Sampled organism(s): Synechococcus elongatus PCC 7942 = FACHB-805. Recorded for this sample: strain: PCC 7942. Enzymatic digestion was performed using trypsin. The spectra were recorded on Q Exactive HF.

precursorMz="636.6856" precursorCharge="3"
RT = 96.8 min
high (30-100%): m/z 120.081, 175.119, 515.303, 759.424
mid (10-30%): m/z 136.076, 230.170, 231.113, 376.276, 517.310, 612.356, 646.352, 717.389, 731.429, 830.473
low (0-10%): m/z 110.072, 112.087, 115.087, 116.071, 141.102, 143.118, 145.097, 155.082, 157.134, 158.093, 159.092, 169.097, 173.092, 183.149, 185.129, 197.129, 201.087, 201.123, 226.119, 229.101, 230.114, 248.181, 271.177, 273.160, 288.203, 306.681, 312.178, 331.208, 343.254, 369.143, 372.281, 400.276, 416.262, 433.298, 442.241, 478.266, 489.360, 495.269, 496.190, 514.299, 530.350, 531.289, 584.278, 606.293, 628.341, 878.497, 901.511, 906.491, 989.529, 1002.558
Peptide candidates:
* [+229.1629]-GLDPFFTALAETQLR, very high
Modified residues: a TMT 6/10/11-plex tag on the N-terminus | Monoisotopic mass: 1907.0356 Da | Order taken from the database: G1-L2
Marked peaks: 175.12 y1; 288.20 y2; 416.26 y3; 517.31 y4; 646.35 y5; 717.39 y6; 830.47 y7; 901.51 y8; 1002.56 y9; 400.28 b2; 515.30 b3; 612.36 b4; 759.42 b5; 906.49 b6; 158.09 y1-NH3; 271.18 y2-NH3; 628.34 y5-H2O; 989.53 b7-H2O; 372.28 a2; 731.43 a5; 878.50 a6; 145.10 internal-TA-CO; 155.08 internal-TA-H2O; 157.13 internal-AL-CO; 173.09 internal-TA; 185.13 internal-AL; 201.09 internal-AE; 230.11 internal-TQ; 112.09 immonium R-NH3; 120.08 immonium F; 230.17 tag ion